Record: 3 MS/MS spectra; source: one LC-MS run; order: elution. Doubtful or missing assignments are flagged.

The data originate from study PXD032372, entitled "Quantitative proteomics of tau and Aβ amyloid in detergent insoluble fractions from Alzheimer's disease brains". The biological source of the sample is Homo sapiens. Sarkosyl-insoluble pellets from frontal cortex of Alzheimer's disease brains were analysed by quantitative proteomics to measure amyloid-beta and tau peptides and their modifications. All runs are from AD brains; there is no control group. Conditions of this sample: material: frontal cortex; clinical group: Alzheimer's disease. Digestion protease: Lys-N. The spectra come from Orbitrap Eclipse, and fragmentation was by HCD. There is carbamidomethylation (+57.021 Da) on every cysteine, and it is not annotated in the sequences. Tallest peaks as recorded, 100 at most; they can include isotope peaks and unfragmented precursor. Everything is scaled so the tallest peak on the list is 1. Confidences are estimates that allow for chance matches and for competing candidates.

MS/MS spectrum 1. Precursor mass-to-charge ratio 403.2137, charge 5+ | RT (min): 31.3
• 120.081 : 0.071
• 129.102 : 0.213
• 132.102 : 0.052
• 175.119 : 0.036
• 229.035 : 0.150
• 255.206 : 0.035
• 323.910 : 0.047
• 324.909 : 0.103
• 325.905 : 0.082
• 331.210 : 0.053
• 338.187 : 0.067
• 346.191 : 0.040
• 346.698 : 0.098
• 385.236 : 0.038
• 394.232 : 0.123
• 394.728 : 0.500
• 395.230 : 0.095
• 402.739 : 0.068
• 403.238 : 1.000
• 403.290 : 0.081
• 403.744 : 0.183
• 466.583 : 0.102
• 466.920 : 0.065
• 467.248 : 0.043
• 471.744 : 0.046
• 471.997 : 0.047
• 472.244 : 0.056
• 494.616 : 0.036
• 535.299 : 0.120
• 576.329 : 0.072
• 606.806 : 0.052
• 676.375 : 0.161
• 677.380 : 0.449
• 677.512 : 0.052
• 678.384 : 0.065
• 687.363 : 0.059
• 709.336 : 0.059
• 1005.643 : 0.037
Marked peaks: 175.119: y1 +R, 331.210: y3 +GV, 535.299: y5 +GF, 472.244: y9++, 466.583: y13+++, 120.081: imm(F), 466.920: y13+++ M+1
Top hit: KGGEDKARQVAAEHGFGVR
Probability: 90%
Alternative assignments: none

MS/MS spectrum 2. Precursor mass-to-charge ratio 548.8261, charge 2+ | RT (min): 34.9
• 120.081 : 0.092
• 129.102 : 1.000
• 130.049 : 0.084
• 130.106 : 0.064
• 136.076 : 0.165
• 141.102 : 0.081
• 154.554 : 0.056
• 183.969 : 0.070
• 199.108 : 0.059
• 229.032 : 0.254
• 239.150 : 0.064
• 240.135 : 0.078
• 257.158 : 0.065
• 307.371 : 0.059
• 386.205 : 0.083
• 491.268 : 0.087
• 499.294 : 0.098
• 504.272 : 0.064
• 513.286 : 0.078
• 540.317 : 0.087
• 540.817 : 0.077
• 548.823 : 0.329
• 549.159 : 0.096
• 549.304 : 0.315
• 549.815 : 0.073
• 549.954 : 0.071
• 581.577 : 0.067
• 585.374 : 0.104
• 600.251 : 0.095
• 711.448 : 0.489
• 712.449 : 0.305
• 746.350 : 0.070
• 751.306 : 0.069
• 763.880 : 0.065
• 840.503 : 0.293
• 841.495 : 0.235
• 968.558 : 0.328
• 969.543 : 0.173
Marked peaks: 711.448: y6, 840.503: y7 +E, 968.558: y8 +Q, 257.158: b2 +KQ, 386.205: b3 +E, 239.150: b2-H2O, 240.135: b2-NH3, 540.317: precursor-NH3++, 540.817: precursor-NH3++ M+1, 712.449: y6 M+1
Top hit: KQEPLQVRV
Probability: 90%
Alternative assignments: none

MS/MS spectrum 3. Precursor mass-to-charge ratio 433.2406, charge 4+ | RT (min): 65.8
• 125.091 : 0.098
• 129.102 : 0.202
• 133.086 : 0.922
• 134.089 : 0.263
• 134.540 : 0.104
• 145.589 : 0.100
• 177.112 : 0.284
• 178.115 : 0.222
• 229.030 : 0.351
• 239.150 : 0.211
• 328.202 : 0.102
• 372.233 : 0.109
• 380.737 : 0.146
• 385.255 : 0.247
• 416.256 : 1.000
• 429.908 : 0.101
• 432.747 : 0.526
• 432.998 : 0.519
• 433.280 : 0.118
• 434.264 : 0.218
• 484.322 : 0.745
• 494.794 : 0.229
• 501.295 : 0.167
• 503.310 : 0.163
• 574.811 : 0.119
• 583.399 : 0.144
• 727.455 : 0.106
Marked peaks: no assignments
Top hit: unknown